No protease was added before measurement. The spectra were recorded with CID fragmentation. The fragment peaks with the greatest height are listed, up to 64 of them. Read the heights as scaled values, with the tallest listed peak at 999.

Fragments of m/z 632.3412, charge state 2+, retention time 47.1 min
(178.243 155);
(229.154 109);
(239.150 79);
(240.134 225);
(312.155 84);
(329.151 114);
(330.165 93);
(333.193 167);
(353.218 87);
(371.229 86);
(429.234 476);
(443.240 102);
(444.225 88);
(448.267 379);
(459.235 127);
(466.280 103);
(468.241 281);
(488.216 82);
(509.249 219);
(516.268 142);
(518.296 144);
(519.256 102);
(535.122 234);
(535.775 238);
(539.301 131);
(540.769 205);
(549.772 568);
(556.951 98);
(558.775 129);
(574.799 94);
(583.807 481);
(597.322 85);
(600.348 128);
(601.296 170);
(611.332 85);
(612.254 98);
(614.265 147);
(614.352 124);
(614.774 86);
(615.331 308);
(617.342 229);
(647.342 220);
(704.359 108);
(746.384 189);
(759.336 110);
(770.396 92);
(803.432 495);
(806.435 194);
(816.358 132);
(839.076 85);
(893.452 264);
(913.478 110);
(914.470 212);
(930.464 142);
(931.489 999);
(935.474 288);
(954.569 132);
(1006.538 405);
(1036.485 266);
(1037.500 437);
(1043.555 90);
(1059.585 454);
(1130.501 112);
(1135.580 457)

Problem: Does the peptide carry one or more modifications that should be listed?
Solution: No modification to report.

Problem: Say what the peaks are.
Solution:
240.13: b2-H2O
333.19: y2
353.22: b3-H2O
371.23: b3
443.24: y3-H2O
444.23: y3-NH3
518.30: b4
617.34: y5
647.34: b5
704.36: b6
746.38: y6
803.43: b7
893.45: y7
913.48: b8-H2O
914.47: b8-NH3
931.49: b8
1006.54: y8
1059.59: b9
1135.58: y9

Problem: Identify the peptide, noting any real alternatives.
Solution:
  KELFEGVQKW (99%)
Looks chimeric with: RYKGPGFEYF (2+), giving y2 329.15, b3 448.27, y6 759.34, b7 806.44, y7 816.36, b8 935.47